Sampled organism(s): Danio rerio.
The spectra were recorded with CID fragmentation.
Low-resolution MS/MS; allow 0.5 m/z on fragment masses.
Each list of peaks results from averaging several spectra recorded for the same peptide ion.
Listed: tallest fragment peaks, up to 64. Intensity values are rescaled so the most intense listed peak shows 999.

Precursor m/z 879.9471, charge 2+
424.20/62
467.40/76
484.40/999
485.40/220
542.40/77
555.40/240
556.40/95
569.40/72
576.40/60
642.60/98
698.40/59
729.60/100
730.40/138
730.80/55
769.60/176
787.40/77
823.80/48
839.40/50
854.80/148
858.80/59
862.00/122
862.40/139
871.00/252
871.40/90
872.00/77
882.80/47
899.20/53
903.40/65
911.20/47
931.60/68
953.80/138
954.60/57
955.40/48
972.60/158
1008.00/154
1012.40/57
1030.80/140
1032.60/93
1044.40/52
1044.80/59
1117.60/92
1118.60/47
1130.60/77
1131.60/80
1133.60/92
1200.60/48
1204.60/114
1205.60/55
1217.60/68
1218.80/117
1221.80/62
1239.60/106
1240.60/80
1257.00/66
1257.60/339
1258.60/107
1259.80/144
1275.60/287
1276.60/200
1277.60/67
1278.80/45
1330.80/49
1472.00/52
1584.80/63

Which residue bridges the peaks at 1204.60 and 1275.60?
The distance between the peaks is 71.00, which fits the residue mass of alanine (A), 71.04.

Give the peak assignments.
484.40 = y4, 555.40 = y5, 642.60 = y6, 729.60 = y7, 972.60 = y9, 1130.60 = y11, 1217.60 = y12, 1330.80 = y13, 542.40 = b5, 787.40 = b8, 1117.60 = b11, 1204.60 = b12, 1275.60 = b13, 1584.80 = b16, 467.40 = y4-NH3, 1200.60 = y12-NH3, 698.40 = b7-H2O, 1257.60 = b13-H2O, 871.00 = precursor-H2O^2, 485.40 = y4 13C, 556.40 = y5 13C, 1118.60 = b11 13C, 1205.60 = b12 13C, 1276.60 = b13 13C

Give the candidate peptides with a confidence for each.
AEEVLSSADQSSAPVLR - secure, 99%

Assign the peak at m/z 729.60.
mz=729.60; ion=y7; description=the last 7 residues (SSAPVLR), charge 1+

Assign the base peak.
m/z 484.40 is labelled y4, which refers to the last 4 residues (PVLR), charge 1+.

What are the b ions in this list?
b5, b8, b11, b12, b13 and b16.